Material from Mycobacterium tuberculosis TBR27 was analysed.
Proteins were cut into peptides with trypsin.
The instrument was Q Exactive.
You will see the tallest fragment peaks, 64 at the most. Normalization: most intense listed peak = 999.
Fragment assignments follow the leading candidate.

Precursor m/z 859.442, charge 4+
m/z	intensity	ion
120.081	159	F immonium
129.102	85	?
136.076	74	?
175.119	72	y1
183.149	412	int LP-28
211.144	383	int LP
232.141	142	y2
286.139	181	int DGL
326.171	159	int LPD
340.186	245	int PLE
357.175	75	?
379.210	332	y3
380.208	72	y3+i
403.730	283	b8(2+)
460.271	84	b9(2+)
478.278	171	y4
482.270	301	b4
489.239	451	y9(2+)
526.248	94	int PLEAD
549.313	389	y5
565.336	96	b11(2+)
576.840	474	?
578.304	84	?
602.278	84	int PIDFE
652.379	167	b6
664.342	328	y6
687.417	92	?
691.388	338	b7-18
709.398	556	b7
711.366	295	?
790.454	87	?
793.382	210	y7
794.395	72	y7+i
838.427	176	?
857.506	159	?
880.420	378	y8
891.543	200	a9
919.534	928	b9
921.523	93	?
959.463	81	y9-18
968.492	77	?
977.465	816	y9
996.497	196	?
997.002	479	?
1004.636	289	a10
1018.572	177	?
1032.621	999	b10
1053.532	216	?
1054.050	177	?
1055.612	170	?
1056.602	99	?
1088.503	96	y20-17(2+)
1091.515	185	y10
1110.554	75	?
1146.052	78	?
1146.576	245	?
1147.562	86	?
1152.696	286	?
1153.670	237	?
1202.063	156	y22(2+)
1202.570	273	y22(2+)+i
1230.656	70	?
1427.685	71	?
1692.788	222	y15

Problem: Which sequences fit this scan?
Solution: RLPDGLGPLLPLEADGKPIDFENPSEDAVFGR 99%

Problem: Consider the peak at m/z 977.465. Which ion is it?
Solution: Identity of m/z 977.465: y9 - the last 9 residues (PSEDAVFGR), charge 1+.